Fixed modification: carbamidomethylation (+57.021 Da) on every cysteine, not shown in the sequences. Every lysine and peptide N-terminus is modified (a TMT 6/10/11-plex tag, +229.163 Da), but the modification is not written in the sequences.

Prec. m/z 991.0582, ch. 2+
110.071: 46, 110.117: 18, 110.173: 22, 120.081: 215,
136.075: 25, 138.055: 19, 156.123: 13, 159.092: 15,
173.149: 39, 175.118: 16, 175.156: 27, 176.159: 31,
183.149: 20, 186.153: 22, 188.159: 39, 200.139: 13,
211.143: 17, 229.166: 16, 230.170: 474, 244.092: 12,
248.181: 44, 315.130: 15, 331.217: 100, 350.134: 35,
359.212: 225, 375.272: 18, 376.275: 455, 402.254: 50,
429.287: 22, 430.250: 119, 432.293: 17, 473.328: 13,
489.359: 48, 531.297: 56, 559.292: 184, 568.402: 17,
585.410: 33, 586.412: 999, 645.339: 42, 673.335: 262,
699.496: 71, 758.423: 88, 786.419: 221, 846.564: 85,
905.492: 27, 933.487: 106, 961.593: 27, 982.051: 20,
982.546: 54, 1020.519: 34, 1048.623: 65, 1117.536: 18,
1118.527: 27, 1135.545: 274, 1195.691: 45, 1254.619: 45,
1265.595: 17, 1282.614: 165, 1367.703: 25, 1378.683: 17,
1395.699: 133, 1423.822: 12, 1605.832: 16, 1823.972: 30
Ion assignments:
* 376.275 = y1
* 489.359 = y2
* 586.412 = y3
* 699.496 = y4
* 846.564 = y5
* 961.593 = y6
* 1048.623 = y7
* 1195.691 = y8
* 359.212 = b1
* 430.250 = b2
* 559.292 = b3
* 673.335 = b4
* 786.419 = b5
* 933.487 = b6
* 1020.519 = b7
* 1135.545 = b8
* 1282.614 = b9
* 1395.699 = b10
* 1605.832 = b12
* 568.402 = y3-H2O
* 1117.536 = b8-H2O
* 1118.527 = b8-NH3
* 1265.595 = b9-NH3
* 1378.683 = b10-NH3
* 331.217 = a1
* 402.254 = a2
* 531.297 = a3
* 645.339 = a4
* 758.423 = a5
* 905.492 = a6
* 1254.619 = a9
* 1367.703 = a10
* 982.051 = prec-H2O++
* 982.546 = prec-NH3++
* 183.149 = internal IP-CO
* 211.143 = internal IP
* 244.092 = internal EN
* 315.130 = internal AEN
* 350.134 = internal FSD
* 120.081 = immonium F
* 230.170 = tag ion
Proposed peptide: EAENLFSDFIPLK
ID confidence: confident
Monoisotopic mass: 1980.0974 Da | Error: +2.3 ppm | Bonds covered: 12 of 12 | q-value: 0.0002 | Protein match: Proteasome activator complex subunit 2 (PSME2, I3JHK6) | Residues: 27-39 | Organism: Oreochromis niloticus | Neutral mass: 1980.102 Da | Order not fixed by the main ion series: none

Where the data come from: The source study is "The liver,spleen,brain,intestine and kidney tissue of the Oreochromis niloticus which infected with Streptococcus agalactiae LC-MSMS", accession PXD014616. Taxon: Oreochromis niloticus niloticus. Recorded for this sample: fraction: 10. Protein cleavage by trypsin. The fragmentation method was HCD, and the measurements were made on Q Exactive.